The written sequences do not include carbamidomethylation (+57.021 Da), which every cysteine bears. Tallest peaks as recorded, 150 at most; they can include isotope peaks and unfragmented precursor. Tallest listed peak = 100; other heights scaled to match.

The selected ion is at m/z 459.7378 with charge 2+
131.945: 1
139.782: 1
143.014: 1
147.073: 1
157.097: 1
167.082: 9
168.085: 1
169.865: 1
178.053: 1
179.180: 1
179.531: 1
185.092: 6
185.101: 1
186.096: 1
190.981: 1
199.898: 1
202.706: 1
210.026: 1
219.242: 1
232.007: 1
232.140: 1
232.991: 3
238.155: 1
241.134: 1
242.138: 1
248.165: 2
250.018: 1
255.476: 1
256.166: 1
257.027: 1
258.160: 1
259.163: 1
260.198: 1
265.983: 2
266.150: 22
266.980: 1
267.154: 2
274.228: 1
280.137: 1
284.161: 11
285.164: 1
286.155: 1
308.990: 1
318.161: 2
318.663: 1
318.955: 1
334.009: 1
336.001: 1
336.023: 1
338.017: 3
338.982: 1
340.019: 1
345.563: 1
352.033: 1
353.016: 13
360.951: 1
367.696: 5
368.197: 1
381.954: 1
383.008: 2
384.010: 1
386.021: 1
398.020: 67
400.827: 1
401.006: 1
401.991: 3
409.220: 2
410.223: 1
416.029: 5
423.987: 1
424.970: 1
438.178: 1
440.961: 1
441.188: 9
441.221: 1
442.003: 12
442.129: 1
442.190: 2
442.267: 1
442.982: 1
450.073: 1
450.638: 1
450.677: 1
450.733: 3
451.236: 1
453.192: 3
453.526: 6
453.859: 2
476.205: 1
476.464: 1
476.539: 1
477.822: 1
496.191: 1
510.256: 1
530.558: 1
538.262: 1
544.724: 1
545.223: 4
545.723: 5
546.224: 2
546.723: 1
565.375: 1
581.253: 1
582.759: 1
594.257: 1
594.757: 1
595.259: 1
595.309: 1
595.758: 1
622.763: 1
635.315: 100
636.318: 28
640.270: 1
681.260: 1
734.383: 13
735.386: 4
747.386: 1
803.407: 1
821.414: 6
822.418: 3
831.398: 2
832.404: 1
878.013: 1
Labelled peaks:
  157.097 a2
  167.082 b2-H2O
  168.085 b2-H2O 13C
  185.092 b2
  186.096 b2 13C
  256.166 a3
  266.150 b3-H2O
  267.154 b3-H2O 13C
  284.161 b3
  285.164 b3 13C
  318.161 y5^2+
  318.663 y5^2+ 13C
  367.696 y6^2+
  368.197 y6^2+ 13C
  409.220 y3
  410.223 y3 13C
  450.733 p-H2O^2+
  451.236 p-H2O^2+ 13C
  510.256 b5
  538.262 y4
  635.315 y5
  636.318 y5 13C
  734.383 y6
  735.386 y6 13C
  803.407 y7-H2O
  821.414 y7
  822.418 y7 13C
Interpretation: PSVPESFR 0.99
Mods: none
Molecular formula: C41H63N11O13
Theoretical neutral mass: 917.4607 Da
Precursor error: +0.4 ppm
Intensity explained: 55%
Backbone bonds with an ion: 5 of 7
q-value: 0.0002
Protein's organism: Staphylococcus aureus
Residues the ladder does not order: S6-R8

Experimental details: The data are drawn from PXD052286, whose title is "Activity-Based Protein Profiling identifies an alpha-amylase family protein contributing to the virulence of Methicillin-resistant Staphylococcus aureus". Taxonomy: Staphylococcus aureus. Sample conditions: strain: USA300 JE2; material: cells; medium: tryptic soy agar with 100 mM MgCl2; time: 24 h growth; extract: streptavidin enrichment of probe-labelled proteins. Proteolytic enzyme: trypsin. Spectra from LTQ Orbitrap, fragmentation method CID.